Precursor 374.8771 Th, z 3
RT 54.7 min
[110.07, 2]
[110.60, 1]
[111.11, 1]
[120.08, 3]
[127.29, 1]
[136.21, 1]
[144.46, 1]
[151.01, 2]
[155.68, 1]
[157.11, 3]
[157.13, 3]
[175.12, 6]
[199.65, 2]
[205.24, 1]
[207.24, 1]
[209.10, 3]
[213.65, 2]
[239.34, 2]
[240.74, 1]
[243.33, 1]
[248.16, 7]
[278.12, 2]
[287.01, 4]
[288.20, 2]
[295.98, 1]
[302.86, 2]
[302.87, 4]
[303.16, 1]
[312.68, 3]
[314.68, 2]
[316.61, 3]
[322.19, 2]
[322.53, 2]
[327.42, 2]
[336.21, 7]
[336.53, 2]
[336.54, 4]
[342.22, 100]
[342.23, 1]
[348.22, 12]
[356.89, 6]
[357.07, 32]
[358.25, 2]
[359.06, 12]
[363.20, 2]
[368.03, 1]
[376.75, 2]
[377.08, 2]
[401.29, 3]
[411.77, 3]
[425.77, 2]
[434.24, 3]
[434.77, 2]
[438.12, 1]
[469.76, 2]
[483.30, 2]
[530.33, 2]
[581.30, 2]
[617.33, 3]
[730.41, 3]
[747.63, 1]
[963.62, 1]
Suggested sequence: RRLS(ph)ELLR (99%)
Mods: phosphorylation on S4
Molecular formula: C44H84N17O15P
Intensity explained: 45%
Bonds covered: 6 of 7
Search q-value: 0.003
Measured neutral mass: 1121.609 Da
Residues the ladder does not order: none
Assigned peaks: 157.11: b2^2, 175.12: y1, 213.65: b3^2, 248.16: b4-H3PO4^2, 288.20: y2, 312.68: b5-H3PO4^2, 342.22: precursor-H3PO4^3, 401.29: y3, 425.77: b7-H3PO4^2, 434.77: y7-H3PO4^2, 530.33: y4

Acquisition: The sample material stems from Homo sapiens. Sample conditions: material: brain tissue, entorhinal cortex; clinical group: Alzheimer's disease (Braak stage III-IV); extract: Fe(III)-IMAC phosphopeptide enrichment. Digestion protease: trypsin. The instrument was Q Exactive HF, and the fragmentation method was HCD.